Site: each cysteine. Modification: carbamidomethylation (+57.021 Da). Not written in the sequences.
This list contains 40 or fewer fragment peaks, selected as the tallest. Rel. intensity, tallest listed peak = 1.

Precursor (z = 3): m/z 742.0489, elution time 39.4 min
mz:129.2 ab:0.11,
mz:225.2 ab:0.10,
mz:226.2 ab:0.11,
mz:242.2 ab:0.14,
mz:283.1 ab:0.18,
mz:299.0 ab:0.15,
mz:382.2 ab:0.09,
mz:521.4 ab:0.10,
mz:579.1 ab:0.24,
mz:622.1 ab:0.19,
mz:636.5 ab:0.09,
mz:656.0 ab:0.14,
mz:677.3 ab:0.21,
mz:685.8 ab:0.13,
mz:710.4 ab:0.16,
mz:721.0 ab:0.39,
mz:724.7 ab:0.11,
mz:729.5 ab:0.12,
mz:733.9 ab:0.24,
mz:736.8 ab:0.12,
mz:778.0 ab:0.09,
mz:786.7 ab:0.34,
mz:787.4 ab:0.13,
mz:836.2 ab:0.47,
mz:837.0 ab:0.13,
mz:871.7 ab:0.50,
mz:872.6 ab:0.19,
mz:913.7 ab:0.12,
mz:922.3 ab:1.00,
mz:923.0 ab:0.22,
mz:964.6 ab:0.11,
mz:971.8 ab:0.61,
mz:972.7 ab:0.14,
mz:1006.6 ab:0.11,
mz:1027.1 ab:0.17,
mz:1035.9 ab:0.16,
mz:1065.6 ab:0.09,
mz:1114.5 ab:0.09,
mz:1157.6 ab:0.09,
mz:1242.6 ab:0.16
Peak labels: y5(2+) (299.0); y11(2+) (579.1); y12(2+) (636.5); y13(2+) (685.8); y14(2+) (729.5); y15(2+) (786.7); y16(2+) (836.2); y17(2+) (871.7); y18(2+) (922.3); y19(2+) (971.8); y20(2+) (1035.9); b3 (283.1); b4 (382.2); b5(2+) (242.2)
Best hit: GPQVTAVNSVDTSTAEAAPPRR
Confidence in the match: 0.99
Mods: none
Share of listed intensity explained: 53%
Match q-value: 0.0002
Residues the ladder does not order: G1-P2, T12-A17, A18-R22

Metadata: Organism(s): Methylorubrum extorquens PA1. Sample details: strain: PA1; material: bacterial cells. The digestion used trypsin. The spectra come from Orbitrap Fusion, and fragmentation was by HCD. MS2 resolution: low (0.5 m/z tolerance).